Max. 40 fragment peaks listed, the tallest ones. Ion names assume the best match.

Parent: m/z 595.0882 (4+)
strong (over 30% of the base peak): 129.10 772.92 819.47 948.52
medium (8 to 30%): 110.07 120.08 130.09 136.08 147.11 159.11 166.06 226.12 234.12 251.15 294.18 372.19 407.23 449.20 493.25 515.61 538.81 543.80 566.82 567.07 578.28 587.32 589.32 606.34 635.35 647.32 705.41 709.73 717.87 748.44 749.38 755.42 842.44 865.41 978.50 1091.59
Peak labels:
147.11,y1 +K
407.23,y3 +PY
749.38,y6 +DNL
948.52,y8 +AK
772.92,y14++
515.61,y14+++
709.73,y19+++
755.42,y20+++ +H
566.82,y20++++
251.15,b2 +IH
493.25,b4 +NQ
606.34,b5 +I
705.41,b6 +V
129.10,y1-H2O
130.09,y1-NH3
589.32,b5-NH3
110.07,H immonium
136.08,Y immonium
567.07,y20++++ M+1
Peptide call: IHNQIVKPTVEGLAKDNLPYK (99%)
Elemental formula: C108H177N29O31
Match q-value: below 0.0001
Species: Cellulophaga lytica
Precursor neutral mass: 2376.324 Da
Residues the ladder does not order: N3-Q4, P8-L13, A14-K15, D16-L18, P19-Y20
Likely also present: NKEAIFAIER (2+), giving b3 372.19, y5 635.35, y6 748.44, y7 819.47

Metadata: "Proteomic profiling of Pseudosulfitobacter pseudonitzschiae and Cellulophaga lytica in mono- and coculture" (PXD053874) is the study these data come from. Species in the dataset: Cellulophaga lytica and Pseudosulfitobacter pseudonitzschiae. Protease for the digest: trypsin. MS/MS on Orbitrap Exploris 480, fragmentation by HCD.